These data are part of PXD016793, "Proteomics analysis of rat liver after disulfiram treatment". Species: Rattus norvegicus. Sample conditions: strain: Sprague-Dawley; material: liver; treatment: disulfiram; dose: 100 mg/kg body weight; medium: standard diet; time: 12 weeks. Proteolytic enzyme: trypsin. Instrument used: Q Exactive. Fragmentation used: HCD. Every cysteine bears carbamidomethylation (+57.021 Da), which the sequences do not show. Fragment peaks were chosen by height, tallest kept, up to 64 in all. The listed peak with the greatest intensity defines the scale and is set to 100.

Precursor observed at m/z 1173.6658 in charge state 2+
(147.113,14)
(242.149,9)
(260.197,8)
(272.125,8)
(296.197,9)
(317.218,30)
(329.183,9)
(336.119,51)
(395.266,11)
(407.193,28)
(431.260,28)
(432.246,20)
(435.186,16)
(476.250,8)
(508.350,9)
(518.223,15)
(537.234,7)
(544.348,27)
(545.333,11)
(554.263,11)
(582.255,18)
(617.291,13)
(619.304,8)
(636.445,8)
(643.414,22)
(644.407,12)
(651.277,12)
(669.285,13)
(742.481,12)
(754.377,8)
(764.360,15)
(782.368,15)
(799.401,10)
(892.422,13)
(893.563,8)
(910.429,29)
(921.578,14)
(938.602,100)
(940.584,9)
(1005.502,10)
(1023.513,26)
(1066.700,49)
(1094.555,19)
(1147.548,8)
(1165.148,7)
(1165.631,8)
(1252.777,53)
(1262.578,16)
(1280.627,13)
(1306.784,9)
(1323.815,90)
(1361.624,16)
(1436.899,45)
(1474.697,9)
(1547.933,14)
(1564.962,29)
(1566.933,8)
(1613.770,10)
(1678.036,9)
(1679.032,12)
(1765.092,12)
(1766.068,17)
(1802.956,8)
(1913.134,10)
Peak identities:
147.113 y1 +K
260.197 y2 +L
317.218 y3 +G
431.260 y4 +N
544.348 y5 +I
643.414 y6 +V
742.481 y7 +V
938.602 y9 +PV
1066.700 y10 +K
1252.777 y11 +W
1323.815 y12 +A
1436.899 y13 +I
1564.962 y14 +Q
1678.036 y15 +L
336.119 b3 +YGD
435.186 b4 +V
582.255 b5 +F
669.285 b6 +S
782.368 b7 +L
910.429 b8 +Q
1023.513 b9 +I
1094.555 b10 +A
1280.627 b11 +W
921.578 y9-NH3
1306.784 y12-NH3
1547.933 y14-NH3
651.277 b6-H2O
764.360 b7-H2O
892.422 b8-H2O
1005.502 b9-H2O
407.193 a4
554.263 a5
754.377 a7
1165.148 p-NH3^2
242.149 internal-LQ
272.125 internal-GDV
296.197 internal-PVV
329.183 internal-SLQ
395.266 internal-PVVV
476.250 internal-FSLQ
508.350 internal-PVVVI
1679.032 y15 iso1
Interpretation: YGDVFSLQIAWKPVVVINGLK
Confidence: 0.99
PTMs: none
Explained intensity: 79%
Cleavages seen: 17 of 20
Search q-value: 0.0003
Source protein: Cytochrome P450 2D26 (Cyp2d26, P10634)
Species: Rattus norvegicus
Observed mass: 2345.317 Da
Order taken from the database: Y1-D3, P13-V14